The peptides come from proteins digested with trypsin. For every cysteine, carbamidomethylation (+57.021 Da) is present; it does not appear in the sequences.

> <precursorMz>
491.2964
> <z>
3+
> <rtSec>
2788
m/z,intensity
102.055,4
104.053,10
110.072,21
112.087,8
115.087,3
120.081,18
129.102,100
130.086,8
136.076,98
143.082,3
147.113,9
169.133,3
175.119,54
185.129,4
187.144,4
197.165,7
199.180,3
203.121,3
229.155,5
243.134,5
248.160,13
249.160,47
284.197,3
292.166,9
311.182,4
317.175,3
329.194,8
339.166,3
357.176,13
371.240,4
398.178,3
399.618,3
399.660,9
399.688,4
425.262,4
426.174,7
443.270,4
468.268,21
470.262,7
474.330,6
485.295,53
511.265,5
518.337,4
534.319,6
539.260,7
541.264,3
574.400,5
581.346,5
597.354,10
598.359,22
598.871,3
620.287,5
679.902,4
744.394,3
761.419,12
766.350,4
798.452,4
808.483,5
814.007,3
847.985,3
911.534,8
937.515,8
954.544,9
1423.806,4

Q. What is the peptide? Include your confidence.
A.
* LYKIENLLPGRR | 99%

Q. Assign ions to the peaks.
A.
imm(E)	102.055
imm(R-NH3)	112.087
imm(Y)	136.076
y1	175.119
internal IE	243.134
a2	249.160
internal YK	292.166
internal PGR	311.182
internal IEN-H2O	339.166
internal IEN	357.176
y4-NH3	468.268
internal IENL	470.262
y4	485.295
b4	518.337
y9²⁺	534.319
y5-NH3	581.346
y10²⁺	598.359
y11²⁺	679.902
b6-NH3	744.394
b6	761.419
y7-NH3	808.483
y8-NH3	937.515
y8	954.544

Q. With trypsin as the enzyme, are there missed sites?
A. No cut occurred after K3 and R11, so the count is 2.

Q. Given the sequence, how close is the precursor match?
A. That is an error of +0.2 ppm, since the calculated m/z is 491.2963.

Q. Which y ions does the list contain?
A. y1, y4, y8, y9, y10 and y11.